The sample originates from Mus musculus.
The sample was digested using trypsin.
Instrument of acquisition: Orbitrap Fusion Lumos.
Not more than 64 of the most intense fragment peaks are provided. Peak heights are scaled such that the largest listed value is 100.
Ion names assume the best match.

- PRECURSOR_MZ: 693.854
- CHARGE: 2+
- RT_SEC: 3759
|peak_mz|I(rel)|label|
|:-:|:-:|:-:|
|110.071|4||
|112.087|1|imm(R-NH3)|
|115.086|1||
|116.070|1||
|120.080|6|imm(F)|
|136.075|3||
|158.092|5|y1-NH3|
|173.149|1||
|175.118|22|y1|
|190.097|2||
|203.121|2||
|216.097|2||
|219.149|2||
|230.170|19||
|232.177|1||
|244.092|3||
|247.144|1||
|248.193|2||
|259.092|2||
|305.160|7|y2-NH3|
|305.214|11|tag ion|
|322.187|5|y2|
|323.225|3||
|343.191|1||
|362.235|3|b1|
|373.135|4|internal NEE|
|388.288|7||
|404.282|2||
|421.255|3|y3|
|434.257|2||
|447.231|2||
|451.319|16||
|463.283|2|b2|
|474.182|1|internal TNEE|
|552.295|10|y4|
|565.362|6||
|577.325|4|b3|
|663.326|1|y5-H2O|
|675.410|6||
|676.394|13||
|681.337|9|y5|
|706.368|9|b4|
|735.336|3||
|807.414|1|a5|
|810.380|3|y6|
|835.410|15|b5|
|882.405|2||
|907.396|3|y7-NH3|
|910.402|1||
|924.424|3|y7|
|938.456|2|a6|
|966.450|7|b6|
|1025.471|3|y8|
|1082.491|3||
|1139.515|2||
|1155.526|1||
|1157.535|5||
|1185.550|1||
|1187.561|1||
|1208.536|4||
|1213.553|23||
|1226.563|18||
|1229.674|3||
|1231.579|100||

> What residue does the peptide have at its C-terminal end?
R (arginine).

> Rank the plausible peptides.
[+304.2071]-GTNEEMVFR, 0.99

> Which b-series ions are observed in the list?
b1, b2, b3, b4, b5 and b6.